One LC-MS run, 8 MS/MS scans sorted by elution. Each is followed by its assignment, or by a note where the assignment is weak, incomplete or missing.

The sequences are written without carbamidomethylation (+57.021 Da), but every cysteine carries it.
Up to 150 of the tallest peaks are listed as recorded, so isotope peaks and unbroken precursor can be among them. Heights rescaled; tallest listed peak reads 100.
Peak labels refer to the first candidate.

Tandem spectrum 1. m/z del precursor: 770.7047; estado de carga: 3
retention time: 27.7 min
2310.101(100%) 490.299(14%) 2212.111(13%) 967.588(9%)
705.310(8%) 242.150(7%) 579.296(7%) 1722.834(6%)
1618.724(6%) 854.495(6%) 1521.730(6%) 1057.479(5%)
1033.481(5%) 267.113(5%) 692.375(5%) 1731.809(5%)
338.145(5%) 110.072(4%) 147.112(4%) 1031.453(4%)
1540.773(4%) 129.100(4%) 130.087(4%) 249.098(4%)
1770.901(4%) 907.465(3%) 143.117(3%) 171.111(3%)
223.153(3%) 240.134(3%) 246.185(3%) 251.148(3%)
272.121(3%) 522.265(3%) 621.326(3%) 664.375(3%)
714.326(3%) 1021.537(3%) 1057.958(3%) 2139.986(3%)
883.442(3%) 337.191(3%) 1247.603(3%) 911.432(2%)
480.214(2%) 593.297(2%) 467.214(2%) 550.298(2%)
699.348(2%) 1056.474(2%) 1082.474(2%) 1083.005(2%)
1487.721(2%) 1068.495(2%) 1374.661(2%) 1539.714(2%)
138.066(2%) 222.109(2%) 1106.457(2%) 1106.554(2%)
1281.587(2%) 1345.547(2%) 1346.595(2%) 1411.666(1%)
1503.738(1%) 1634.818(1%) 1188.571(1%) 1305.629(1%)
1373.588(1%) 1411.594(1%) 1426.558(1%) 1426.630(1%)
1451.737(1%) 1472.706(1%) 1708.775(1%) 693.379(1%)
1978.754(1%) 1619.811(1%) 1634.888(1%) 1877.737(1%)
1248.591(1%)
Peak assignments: 147.112 (y1 +K), 246.185 (y2 +V), 490.299 (y4 +PF), 1618.724 (y13), 1731.809 (y14 +I), 2139.986 (y18), 171.111 (b2 +VA), 242.150 (b3 +A), 579.296 (b6 +AEH), 692.375 (b7 +I), 907.465 (b9 +SQ), 130.087 (y1-NH3), 1770.901 (y15-H3PO4), 705.310 (b13-NH3^2), 1722.834 (b16-H3PO4), 143.117 (a2), 664.375 (a7), 2310.101 (p), 338.145 (internal AEH), 110.072 (imm. H), 693.379 (b7+i)
Assignment: VAAAEHISQFNEEARS(ph)PFVK (highly likely, 90%)
Monoisotopic mass: 2309.0842 Da
Bond coverage: 8 of 19
Stretches of unproven order: V1-A2, A4-H6, S8-Q9, F10-S16, P17-F18

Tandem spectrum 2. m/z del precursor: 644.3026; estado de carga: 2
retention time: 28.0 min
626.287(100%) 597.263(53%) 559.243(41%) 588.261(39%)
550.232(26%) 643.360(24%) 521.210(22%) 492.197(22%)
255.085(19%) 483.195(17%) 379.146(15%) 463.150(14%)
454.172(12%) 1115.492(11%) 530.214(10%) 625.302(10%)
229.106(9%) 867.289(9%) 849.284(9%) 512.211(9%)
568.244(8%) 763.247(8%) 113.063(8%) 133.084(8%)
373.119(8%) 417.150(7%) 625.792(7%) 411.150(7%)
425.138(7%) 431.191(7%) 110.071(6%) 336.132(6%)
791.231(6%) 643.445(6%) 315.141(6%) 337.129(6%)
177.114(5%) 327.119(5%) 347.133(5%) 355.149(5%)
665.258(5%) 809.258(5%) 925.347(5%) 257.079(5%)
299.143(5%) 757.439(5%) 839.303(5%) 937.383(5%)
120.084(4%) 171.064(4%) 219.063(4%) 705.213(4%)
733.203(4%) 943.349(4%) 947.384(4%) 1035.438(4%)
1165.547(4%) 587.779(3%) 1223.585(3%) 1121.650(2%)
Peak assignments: nothing assigned
Assignment: unidentified

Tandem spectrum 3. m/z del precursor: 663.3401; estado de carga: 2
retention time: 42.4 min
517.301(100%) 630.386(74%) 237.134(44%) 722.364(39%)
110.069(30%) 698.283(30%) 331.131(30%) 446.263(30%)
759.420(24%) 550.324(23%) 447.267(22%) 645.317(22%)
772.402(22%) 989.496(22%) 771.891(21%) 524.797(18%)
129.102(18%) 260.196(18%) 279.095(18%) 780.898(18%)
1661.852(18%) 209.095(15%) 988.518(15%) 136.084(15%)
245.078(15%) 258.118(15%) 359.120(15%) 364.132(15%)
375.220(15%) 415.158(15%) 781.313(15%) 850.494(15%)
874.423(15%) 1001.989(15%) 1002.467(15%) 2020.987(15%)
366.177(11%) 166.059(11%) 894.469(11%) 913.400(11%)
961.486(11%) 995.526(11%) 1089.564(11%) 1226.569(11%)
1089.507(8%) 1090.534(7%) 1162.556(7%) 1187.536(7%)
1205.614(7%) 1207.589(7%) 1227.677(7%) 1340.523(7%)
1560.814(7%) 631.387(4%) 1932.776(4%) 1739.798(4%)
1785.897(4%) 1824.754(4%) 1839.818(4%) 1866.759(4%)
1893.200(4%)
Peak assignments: nothing assigned
Assignment: unknown

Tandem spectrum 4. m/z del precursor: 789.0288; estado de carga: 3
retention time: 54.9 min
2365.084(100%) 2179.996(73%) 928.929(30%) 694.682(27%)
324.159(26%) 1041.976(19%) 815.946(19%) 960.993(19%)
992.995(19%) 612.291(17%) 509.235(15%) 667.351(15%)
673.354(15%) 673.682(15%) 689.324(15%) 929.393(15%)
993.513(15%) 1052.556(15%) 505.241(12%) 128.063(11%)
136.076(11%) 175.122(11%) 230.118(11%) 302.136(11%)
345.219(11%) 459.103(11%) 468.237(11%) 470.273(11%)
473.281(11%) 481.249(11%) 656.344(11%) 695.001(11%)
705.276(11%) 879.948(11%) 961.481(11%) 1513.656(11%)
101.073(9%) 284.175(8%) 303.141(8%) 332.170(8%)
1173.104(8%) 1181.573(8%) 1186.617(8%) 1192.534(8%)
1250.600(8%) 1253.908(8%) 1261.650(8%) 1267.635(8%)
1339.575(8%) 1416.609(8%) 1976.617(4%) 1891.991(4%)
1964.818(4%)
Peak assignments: 175.122 (y1 +R), 345.219 (y3 +VA), 928.929 (y15^2), 1041.976 (y17^2 +PE), 2179.996 (y18 +P), 509.235 (b6), 879.948 (y15-H3PO4^2), 992.995 (y17-H3PO4^2), 689.324 (b8-CH4SO), 2365.084 (p)
Assignment: GGAPPEPM(ox)PVFM(ox)S(ph)LRPEDVAR (highly likely, 85%)
Monoisotopic mass: 2364.0644 Da
Bond coverage: 5 of 20
Stretches of unproven order: G1-A3, P5-E6, P7-D18, V19-A20

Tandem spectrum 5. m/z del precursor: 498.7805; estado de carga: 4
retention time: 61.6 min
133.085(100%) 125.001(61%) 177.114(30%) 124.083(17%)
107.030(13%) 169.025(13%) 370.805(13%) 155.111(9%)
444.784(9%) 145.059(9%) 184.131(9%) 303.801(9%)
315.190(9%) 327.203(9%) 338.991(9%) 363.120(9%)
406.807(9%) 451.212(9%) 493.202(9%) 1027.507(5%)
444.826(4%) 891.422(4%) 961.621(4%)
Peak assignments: nothing assigned
Assignment: unassigned

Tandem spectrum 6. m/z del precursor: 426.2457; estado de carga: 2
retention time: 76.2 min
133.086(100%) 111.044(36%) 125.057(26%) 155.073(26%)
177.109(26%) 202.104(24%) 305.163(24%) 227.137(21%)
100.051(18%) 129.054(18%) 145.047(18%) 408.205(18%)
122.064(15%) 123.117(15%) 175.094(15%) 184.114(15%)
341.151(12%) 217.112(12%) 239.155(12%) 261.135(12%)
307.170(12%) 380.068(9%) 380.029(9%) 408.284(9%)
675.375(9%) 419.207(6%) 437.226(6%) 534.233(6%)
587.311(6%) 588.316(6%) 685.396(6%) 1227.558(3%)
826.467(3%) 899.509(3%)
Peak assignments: nothing assigned
Assignment: not identified

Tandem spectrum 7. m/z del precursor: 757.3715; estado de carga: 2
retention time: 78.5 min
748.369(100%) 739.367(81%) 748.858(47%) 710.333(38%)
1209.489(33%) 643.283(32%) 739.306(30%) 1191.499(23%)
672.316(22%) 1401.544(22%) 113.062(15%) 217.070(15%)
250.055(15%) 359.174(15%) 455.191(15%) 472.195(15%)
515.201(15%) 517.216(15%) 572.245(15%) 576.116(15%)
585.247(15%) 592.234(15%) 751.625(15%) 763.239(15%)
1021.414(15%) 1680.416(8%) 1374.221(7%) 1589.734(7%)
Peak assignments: nothing assigned
Assignment: unassigned

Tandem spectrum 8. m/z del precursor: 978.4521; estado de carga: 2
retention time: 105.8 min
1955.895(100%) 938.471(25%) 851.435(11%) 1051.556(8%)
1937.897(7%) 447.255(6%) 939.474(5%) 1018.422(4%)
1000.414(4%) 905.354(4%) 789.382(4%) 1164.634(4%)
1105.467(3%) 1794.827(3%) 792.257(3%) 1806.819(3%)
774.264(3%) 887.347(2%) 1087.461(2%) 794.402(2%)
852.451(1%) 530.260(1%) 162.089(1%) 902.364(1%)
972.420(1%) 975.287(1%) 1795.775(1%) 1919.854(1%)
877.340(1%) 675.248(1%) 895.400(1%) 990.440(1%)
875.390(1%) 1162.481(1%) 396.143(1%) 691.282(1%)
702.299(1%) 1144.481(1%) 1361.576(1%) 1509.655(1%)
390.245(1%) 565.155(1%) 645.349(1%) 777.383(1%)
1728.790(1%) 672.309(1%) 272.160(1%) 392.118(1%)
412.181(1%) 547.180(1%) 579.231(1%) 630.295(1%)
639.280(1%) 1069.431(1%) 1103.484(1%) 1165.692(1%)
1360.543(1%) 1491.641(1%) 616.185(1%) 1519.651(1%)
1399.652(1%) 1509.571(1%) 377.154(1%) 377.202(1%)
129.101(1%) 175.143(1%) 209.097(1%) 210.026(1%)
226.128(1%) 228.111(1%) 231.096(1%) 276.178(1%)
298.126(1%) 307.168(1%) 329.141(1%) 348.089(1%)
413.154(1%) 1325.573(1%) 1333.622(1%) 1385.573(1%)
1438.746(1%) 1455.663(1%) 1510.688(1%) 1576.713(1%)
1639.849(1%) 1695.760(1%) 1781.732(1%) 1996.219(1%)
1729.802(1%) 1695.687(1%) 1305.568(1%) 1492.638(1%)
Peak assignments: nothing assigned
Assignment: not identified

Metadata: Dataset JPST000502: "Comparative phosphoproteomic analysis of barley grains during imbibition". The sample: organism: Hordeum vulgare; strain: Golden Promise; material: embryo; extract: phosphopeptide enrichment (HAMMOC, titania). Peptides were generated by digestion with trypsin. Data were collected on TripleTOF 5600.